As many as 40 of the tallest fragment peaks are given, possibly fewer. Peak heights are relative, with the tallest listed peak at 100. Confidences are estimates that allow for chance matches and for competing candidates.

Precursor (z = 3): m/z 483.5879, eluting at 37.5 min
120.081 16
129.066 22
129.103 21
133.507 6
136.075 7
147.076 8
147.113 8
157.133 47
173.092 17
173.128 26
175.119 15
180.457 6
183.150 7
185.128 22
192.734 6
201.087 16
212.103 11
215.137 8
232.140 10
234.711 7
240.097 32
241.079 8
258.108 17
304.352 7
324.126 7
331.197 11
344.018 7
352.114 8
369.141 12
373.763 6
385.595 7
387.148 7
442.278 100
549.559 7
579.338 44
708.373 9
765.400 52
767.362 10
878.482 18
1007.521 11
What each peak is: y1 (175.119); y2 (232.140); y4 (442.278); y5 (579.338); y6 (708.373); y7 (765.400); y8 (878.482); y9 (1007.521); b2 (185.128); a2 (157.133); int(AE-28) (173.092); int(AE) (201.087); int(EQ-18) (240.097); int(EQ) (258.108); int(EQE-18) (369.141); int(EQE) (387.148)
Peptide candidates:
  IAEQEIGEHPLGR (confidence 99%)
PTMs: none
Molecular formula: C62H101N19O21
Calculated monoisotopic mass: 1447.7419 Da
Error: -0.0 ppm
Intensity explained: 64%
Backbone bonds with an ion: 9 of 12
Measured neutral mass: 1447.742 Da
Stretches of unproven order: I1-A2, E3-Q4, P10-L11

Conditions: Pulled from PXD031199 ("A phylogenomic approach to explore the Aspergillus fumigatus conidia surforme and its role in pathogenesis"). Digestion protease: trypsin. The mass spectrometer used for acquisition was Q Exactive HF.